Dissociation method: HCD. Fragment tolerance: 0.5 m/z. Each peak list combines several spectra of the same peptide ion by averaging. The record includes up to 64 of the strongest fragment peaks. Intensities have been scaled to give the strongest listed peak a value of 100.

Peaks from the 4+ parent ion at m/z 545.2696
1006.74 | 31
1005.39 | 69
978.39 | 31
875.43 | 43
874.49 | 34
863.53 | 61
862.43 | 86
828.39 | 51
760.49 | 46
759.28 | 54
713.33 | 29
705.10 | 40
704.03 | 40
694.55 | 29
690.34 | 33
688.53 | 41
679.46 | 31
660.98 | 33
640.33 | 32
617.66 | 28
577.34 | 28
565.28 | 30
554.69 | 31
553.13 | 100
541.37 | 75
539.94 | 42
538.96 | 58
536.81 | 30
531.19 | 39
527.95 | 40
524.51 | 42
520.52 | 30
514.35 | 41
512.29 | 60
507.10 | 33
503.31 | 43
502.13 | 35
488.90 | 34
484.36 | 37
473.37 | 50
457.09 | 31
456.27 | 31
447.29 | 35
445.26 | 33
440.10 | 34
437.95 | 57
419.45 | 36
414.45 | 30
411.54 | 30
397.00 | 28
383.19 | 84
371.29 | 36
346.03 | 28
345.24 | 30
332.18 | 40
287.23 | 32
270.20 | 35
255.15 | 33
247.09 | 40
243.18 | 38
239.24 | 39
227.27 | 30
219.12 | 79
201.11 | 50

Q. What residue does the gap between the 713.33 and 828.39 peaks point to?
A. The residue matching the gap of 115.06 is aspartate (D), residue mass 115.03.

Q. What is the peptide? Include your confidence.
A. KYAAL(+6.02)C(+57.02)DVFVMDAFGTAHR (prob. 0.99)

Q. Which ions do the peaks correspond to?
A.
ion	m/z
y(10)++ or b(5)	553.13
y(3)	383.19
y(5)	541.37
y(9)	1005.39
y(7)	759.28
b(7)	828.39
y(9)++	503.31
y(6)	688.53
y(4)	484.36
y(8)	874.49
b(7)++	414.45
b(6)	713.33
y(11)-H2O++ or y(11)-NH3++	617.66

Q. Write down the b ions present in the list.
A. b6 and b7.

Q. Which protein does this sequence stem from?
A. Phosphoglycerate kinase (pgk, P0A799), residues 128 to 146.

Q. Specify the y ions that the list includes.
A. y3, y4, y5, y6, y7, y8 and y9.

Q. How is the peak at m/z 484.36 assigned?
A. That's y(4) at m/z 484.36, in other words the last 4 residues (TAHR), charge 1+.